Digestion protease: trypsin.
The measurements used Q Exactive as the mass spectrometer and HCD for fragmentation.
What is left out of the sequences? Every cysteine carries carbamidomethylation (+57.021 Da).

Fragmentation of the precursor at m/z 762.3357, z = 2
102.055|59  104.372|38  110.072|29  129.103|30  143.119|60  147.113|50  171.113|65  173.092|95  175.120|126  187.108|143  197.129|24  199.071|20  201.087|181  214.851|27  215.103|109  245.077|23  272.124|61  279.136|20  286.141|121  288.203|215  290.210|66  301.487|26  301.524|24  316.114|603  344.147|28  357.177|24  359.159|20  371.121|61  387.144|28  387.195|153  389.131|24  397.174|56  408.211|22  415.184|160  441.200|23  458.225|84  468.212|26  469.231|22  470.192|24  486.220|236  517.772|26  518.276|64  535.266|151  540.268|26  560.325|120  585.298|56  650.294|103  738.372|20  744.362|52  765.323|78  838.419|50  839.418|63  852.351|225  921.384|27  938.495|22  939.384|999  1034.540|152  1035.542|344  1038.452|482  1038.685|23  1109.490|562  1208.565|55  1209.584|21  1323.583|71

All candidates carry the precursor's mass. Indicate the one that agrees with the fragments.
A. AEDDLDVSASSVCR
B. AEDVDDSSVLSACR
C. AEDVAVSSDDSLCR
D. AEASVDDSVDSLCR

C, which is AEDVAVSSDDSLCR. b and y ions with a match: 5 for A, 7 for B, 15 for C and 8 for D.

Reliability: 99%
Peak annotations:
y8	939.384
b3	316.114
y10	1109.490
y9	1038.452
b5	486.220
y7	852.351
b2	201.087
b4	415.184
y4	535.266
VS internal	187.108
y1	175.120
DVA internal	286.141
y5	650.294
a2	173.092
a5	458.225
y6	765.323
y12	1323.583
VA internal	171.113
VA-28 internal	143.119
immonium E	102.055
b4-18	397.174
y11	1208.565
EDV internal	344.147
b5-18	468.212
y8^2+	470.192
ED internal	245.077
Probably mixed in: VDGSEPVTSEISSSK/2 at m/z 761.37, with y1 147.113, b2 215.103, b3 272.124, b4 359.159, y4 408.211, y8 838.419, y10 1034.540